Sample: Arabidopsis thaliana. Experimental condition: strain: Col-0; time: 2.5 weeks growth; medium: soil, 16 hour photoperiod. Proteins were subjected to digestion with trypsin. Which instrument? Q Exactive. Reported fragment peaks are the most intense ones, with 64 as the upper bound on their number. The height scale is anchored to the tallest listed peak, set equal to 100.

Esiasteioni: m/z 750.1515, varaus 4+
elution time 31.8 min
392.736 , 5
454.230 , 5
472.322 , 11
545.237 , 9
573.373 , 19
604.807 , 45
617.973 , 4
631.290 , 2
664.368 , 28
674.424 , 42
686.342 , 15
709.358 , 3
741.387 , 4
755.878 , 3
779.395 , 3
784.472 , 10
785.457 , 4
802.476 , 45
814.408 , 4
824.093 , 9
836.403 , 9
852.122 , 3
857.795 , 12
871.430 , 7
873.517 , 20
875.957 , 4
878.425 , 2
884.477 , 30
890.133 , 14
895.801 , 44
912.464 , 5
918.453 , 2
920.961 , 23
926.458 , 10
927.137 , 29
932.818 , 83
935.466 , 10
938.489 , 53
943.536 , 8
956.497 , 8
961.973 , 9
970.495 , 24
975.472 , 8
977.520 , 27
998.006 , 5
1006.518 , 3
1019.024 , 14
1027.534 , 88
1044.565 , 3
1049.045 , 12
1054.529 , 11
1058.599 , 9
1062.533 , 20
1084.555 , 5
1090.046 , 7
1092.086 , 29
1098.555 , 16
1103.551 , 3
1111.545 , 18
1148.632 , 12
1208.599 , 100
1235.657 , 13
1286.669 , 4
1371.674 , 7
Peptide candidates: {"ALQNTC(+71.04)LKTWGGRPENVNAAQTTLLAR": "70%"}
Neutral mass: 2996.577 Da
Peak identities:
392.736 , 5 (y7-H2O++)
454.230 , 5 (unassigned)
472.322 , 11 (y4)
545.237 , 9 (unassigned)
573.373 , 19 (y5)
604.807 , 45 (unassigned)
617.973 , 4 (unassigned)
631.290 , 2 (unassigned)
664.368 , 28 (unassigned)
674.424 , 42 (y6)
686.342 , 15 (unassigned)
709.358 , 3 (unassigned)
741.387 , 4 (unassigned)
755.878 , 3 (unassigned)
779.395 , 3 (unassigned)
784.472 , 10 (y7-H2O)
785.457 , 4 (y7-NH3)
802.476 , 45 (y7)
814.408 , 4 (unassigned)
824.093 , 9 (unassigned)
836.403 , 9 (unassigned)
852.122 , 3 (unassigned)
857.795 , 12 (y23+++)
871.430 , 7 (unassigned)
873.517 , 20 (y8)
875.957 , 4 (y17-NH3++)
878.425 , 2 (unassigned)
884.477 , 30 (y17++)
890.133 , 14 (unassigned)
895.801 , 44 (y24+++)
912.464 , 5 (unassigned)
918.453 , 2 (unassigned)
920.961 , 23 (b16++)
926.458 , 10 (unassigned)
927.137 , 29 (unassigned)
932.818 , 83 (unassigned)
935.466 , 10 (unassigned)
938.489 , 53 (y25+++)
943.536 , 8 (unassigned)
956.497 , 8 (unassigned)
961.973 , 9 (b17-NH3++)
970.495 , 24 (b17++)
975.472 , 8 (unassigned)
977.520 , 27 (y18++)
998.006 , 5 (unassigned)
1006.518 , 3 (unassigned)
1019.024 , 14 (unassigned)
1027.534 , 88 (unassigned)
1044.565 , 3 (unassigned)
1049.045 , 12 (unassigned)
1054.529 , 11 (b19-NH3++)
1058.599 , 9 (y10)
1062.533 , 20 (unassigned)
1084.555 , 5 (unassigned)
1090.046 , 7 (b20-NH3++)
1092.086 , 29 (y20++)
1098.555 , 16 (b20++)
1103.551 , 3 (unassigned)
1111.545 , 18 (unassigned)
1148.632 , 12 (y21++)
1208.599 , 100 (unassigned)
1235.657 , 13 (y22++)
1286.669 , 4 (unassigned)
1371.674 , 7 (unassigned)